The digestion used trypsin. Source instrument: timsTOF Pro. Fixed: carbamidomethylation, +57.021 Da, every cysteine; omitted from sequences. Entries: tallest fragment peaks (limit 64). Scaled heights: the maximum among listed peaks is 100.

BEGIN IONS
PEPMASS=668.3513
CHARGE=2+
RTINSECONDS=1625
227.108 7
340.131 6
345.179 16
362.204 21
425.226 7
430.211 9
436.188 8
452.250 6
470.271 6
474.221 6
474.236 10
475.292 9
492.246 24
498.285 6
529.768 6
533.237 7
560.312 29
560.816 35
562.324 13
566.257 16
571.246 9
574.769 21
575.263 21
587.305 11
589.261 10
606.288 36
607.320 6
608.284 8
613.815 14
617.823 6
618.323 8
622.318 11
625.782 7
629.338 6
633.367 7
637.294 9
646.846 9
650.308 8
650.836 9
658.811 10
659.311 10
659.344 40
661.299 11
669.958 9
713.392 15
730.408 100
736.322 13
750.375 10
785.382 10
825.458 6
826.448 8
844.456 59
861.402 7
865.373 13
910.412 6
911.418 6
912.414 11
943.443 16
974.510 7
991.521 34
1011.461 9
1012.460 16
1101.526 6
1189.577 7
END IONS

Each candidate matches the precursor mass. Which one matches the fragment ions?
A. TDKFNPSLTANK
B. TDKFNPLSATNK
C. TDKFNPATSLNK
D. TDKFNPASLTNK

D: TDKFNPASLTNK. Per candidate, the matched b and y ions number 10 for A, 12 for B, 11 for C and 15 for D.

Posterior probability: 0.99
Identified fragments: y7 730.408, y8 844.456, precursor-18^2 659.344, b5 606.288, y10^2 M+1 560.816, y9 991.521, y10^2 560.312, b4 492.246, y3 362.204, b3 345.179, y7-17 713.392, y5 562.324, b5-17 589.261, b4-18 474.236, int. FNPA 430.211, y4 475.292, y8-18 826.448, y11^2 M+1 618.323, y6 633.367, b8 861.402, b11 1189.577, b9 974.510, b10-17^2 529.768, y11^2 617.823